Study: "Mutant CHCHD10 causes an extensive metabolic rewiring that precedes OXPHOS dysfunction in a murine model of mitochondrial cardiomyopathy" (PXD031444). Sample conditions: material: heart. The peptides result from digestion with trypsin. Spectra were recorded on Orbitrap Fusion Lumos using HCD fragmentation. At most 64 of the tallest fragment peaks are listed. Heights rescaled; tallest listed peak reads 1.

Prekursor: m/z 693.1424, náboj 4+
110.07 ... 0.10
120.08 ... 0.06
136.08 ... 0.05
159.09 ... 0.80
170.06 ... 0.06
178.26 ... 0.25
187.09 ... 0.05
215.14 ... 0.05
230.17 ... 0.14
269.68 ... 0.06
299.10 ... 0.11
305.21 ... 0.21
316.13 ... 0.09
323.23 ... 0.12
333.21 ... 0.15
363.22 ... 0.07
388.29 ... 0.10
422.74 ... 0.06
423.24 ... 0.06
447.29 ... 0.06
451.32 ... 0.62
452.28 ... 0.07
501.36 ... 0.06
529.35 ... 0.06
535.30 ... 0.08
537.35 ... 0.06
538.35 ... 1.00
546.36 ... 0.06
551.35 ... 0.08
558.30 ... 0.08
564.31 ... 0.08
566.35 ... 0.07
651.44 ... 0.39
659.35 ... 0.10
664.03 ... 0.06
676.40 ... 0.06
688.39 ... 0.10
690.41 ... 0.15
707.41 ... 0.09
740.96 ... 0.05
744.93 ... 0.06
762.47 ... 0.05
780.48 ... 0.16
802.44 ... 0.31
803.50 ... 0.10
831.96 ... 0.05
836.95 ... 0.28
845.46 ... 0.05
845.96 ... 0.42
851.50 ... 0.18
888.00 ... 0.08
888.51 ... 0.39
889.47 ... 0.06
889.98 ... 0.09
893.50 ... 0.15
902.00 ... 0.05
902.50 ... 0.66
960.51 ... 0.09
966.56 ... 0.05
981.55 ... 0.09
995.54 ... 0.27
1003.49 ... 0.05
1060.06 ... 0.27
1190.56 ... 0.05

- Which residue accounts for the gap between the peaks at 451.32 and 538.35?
  Spacing 87.03 -> serine (S), residue mass 87.03.

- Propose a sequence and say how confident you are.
  FVK[+304.2071]GDARPAEIDSLWEISK[+304.2071] 0.99

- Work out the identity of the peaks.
  120.08 is Imm-F, 159.09 is Imm-W, 269.68 is y2++, 305.21 is whole tag, 316.13 is WE internal, 451.32 is y1, 535.30 is b12+++, 538.35 is y2, 564.31 is b13+++, 651.44 is y3, 664.03 is b15+++, 676.40 is K[+304.2071]GDA internal, 688.39 is b10++, 744.93 is b11++, 762.47 is y4-H2O, 780.48 is y4, 802.44 is b12++, 836.95 is b13-H2O++, 845.96 is b13++, 851.50 is b5, 893.50 is b14-H2O++, 902.50 is b14++, 966.56 is y5, 995.54 is b15++, 1060.06 is b16++